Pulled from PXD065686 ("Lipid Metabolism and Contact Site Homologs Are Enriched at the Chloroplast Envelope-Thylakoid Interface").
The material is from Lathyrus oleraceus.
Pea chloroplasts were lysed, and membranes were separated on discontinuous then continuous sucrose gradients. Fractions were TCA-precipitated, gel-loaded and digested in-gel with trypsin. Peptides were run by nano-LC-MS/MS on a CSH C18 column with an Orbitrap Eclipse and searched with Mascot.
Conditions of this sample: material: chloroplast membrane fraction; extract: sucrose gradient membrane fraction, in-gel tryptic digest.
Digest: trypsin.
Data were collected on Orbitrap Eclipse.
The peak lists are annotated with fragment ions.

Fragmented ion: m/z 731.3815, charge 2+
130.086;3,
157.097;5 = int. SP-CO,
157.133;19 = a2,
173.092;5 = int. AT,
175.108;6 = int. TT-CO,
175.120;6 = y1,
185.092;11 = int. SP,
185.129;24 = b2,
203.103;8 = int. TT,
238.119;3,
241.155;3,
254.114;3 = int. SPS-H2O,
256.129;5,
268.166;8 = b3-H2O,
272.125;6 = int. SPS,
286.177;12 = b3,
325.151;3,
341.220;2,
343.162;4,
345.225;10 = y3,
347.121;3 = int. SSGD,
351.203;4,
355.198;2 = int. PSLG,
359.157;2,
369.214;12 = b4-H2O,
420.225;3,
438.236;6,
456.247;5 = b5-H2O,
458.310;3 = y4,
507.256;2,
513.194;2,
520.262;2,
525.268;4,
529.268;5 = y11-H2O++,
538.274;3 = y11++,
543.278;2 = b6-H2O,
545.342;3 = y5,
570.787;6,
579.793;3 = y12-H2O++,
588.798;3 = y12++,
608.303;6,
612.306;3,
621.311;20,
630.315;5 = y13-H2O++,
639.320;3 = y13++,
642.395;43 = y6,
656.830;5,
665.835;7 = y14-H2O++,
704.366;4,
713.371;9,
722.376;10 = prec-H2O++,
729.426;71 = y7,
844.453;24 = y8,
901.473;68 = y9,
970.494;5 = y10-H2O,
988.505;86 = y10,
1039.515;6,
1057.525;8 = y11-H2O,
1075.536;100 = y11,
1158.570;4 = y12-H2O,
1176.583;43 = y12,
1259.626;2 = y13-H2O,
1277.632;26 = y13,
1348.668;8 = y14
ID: IATTSSGDSPSLGIR
Confidence in the match: 0.99
Chemical formula: C60H104N18O24
Calculated mass: 1460.7471 Da
Precursor error: +0.9 ppm
Intensity explained: 86%
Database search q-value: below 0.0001
Protein match: Magnesium transporter (KIW84_057140, A0A9D4X523)
Residues: 106-120
Residues the ladder does not order: G13-I14